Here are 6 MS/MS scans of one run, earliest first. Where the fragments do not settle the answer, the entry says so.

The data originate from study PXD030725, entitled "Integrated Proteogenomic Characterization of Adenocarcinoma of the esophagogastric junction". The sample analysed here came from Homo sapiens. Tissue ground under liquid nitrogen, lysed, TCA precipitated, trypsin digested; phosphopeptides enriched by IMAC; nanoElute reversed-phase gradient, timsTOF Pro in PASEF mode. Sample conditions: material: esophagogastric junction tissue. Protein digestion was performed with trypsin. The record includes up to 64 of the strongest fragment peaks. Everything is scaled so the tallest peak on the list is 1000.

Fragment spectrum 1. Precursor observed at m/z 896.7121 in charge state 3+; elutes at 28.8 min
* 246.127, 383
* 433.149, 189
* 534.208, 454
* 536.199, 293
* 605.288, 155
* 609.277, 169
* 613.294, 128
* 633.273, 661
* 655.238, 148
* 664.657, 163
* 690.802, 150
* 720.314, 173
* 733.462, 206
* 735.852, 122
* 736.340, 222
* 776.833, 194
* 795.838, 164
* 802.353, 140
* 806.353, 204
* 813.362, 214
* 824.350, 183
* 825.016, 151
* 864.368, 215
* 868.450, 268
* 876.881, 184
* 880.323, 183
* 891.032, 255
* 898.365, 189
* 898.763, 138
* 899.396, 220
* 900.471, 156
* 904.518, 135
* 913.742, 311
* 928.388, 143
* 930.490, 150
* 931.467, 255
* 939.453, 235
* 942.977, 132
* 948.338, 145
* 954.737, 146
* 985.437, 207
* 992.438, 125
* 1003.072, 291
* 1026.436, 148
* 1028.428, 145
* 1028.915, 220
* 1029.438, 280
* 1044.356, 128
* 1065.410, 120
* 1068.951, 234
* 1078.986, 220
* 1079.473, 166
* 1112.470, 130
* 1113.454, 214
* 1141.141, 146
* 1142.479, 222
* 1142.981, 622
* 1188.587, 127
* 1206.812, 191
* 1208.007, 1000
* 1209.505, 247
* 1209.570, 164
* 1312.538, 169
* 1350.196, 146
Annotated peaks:
a2	246.127
int SC(cam)GQ	433.149
b4	534.208
b5	633.273
b6	720.314
y14(2+)	776.833
b7	880.323
p-17(3+)	891.032
y9	992.438
y19(2+)	1028.428
b9	1065.410
y20-18(2+)	1068.951
y21(2+)	1142.479
y22(2+)	1208.007
Proposed sequence: C(cam)IMEVSC(cam)GQAESSEKPNAEDMTSK [strong, 90%]

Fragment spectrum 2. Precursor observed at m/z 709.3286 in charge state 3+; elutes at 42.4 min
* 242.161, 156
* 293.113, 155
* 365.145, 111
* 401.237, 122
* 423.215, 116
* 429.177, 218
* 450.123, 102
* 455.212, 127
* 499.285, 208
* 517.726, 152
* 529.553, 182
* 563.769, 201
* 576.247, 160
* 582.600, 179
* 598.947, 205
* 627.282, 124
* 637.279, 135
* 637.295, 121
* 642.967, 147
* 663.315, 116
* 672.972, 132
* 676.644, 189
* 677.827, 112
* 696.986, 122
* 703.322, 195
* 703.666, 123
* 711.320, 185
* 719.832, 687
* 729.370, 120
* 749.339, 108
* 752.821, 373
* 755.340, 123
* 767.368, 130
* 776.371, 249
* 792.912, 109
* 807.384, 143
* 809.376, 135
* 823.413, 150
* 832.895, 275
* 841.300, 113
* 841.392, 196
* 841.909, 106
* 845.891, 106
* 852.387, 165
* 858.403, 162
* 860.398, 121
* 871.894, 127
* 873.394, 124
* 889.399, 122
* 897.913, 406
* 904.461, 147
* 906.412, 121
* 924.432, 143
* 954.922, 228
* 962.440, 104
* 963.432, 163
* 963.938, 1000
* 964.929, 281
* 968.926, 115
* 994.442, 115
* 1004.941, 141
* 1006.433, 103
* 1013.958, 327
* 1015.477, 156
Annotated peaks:
y2-17	293.113
int LSTV	401.237
b4-18	429.177
y9(2+)	576.247
y15(3+)	598.947
p-18(3+)	703.322
p-17(3+)	703.666
y12-17(2+)	711.320
y12(2+)	719.832
b13(2+)	755.340
y13-18(2+)	767.368
y13(2+)	776.371
b15(2+)	852.387
b8-18	858.403
y15-17(2+)	889.399
y15(2+)	897.913
y16-17(2+)	954.922
y16(2+)	963.432
b17-18(2+)	963.938
y17-18(2+)	1004.941
y17(2+)	1013.958
Proposed sequence: VTMDQLSTVHHEMGHIQY [strong, 90%]

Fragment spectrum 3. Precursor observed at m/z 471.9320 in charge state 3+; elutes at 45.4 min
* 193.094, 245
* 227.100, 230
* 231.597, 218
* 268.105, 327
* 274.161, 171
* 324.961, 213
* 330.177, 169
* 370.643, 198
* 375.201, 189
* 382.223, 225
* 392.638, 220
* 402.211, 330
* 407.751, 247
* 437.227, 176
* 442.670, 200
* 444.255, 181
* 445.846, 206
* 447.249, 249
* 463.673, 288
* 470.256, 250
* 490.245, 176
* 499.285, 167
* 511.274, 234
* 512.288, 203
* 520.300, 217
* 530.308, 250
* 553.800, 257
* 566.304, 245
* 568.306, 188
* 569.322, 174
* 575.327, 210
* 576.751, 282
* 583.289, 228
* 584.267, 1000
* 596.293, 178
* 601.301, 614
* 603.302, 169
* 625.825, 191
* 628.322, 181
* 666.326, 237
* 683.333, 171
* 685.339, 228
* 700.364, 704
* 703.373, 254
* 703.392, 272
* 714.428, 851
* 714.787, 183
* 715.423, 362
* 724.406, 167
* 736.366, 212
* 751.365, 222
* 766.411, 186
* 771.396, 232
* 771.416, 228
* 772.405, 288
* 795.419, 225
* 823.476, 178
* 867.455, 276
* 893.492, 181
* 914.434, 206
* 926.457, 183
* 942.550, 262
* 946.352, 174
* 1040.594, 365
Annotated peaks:
b3	375.201
b9(2+)	511.274
y9(2+)	520.300
y4	530.308
b5-18	583.289
b5-17	584.267
b5	601.301
b11-17(2+)	625.825
b6-17	683.333
b6	700.364
y6	714.428
b7	771.396
b8-17	867.455
y8	942.550
Proposed sequence: (+26)-KGYPEVALHFVK [moderate, 70%]

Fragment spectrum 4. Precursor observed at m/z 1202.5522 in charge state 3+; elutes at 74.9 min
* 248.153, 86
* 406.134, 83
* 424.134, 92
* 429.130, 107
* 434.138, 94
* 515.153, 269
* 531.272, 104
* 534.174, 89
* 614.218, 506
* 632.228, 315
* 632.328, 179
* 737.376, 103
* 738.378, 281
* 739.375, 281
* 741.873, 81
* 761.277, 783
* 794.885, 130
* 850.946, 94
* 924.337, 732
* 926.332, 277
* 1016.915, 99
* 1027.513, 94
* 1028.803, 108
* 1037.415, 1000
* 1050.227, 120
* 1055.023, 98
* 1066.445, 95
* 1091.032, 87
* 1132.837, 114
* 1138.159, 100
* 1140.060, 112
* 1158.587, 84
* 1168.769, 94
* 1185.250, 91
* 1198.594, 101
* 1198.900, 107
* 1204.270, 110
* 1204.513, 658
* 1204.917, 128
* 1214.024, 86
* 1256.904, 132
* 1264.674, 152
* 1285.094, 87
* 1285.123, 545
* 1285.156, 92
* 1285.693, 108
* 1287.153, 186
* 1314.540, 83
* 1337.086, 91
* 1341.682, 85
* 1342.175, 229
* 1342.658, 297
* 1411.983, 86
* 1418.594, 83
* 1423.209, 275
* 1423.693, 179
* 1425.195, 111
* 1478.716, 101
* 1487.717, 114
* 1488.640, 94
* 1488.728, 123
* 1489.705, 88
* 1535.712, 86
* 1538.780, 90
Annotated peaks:
b5-18	515.153
b6-18	614.218
b6	632.228
y6	632.328
y14(2+)	737.376
b7	761.277
y16(2+)	850.946
b8	924.337
b9	1037.415
y20(2+)	1055.023
y24(2+)	1285.123
y25(2+)	1341.682
y25(2+) isotope	1342.175
y26(2+)	1423.209
y27-18(2+)	1478.716
y27(2+)	1487.717
Proposed sequence: (+26)-DGSC(cam)SVEYIPYEAGTYSLNVTYGGHQVPGSPFK [very weak, 35%]

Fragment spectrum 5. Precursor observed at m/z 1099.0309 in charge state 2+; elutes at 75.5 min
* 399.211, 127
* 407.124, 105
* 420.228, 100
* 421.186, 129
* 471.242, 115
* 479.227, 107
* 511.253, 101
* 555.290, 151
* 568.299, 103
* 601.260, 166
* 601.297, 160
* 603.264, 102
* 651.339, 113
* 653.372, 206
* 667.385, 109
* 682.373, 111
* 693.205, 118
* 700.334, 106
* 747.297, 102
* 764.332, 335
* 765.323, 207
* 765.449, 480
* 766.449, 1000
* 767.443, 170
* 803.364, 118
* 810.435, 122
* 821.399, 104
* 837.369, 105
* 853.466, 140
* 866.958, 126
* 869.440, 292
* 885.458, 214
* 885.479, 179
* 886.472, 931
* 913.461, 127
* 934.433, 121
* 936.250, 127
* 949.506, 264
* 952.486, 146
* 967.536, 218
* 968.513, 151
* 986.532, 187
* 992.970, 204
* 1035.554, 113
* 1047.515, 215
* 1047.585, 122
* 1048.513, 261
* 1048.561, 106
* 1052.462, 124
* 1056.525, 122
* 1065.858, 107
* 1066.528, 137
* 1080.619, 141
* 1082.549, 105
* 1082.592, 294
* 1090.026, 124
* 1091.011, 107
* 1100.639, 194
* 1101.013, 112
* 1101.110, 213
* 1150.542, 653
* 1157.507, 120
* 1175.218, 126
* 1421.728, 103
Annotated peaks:
b5	601.260
b6-17	747.297
b6	764.332
b8	934.433
b9	1047.515
b9 isotope	1048.513
p-18(2+)	1090.026
y9	1150.542
Proposed sequence: PVM(ox)EQYGLIPEEDIC(cam)FIK [weak, 45%]; or P(ox)VMEQYGLIPEEDIC(cam)FIK [very weak, 15%]

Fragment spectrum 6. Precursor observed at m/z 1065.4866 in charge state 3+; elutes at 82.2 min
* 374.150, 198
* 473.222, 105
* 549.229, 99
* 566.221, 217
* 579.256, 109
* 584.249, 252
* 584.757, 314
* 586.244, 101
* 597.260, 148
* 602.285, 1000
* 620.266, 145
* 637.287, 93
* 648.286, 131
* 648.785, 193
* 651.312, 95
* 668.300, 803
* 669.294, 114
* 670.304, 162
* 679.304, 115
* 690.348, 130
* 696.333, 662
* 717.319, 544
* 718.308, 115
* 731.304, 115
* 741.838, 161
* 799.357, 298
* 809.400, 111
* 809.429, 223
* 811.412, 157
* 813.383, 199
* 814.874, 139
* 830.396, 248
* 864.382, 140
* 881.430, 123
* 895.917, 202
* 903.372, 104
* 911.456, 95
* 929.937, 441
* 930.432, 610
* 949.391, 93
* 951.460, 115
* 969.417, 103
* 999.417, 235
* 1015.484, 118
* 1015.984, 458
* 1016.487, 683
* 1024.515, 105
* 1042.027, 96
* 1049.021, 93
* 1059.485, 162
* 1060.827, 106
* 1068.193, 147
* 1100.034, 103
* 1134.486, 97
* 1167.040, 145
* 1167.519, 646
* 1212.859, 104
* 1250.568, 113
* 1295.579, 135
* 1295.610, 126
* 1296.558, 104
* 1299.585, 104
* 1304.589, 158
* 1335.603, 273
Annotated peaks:
b5-18	579.256
b5	597.260
y5	602.285
y11(2+)	668.300
b6-17	679.304
b6	696.333
y6	717.319
y12(2+)	741.838
b7	809.429
y7-17	813.383
y7	830.396
y17-17(2+)	969.417
b9	1024.515
p-17(3+)	1059.485
y11	1335.603
Proposed sequence: STFFNVLTNSQASAENFPFC(cam)TIDPNESR at M+1 [moderate, 70%]; or STFFNVLTNSQASAEN(deam)FPFC(cam)TIDPNESR [very weak, 10%]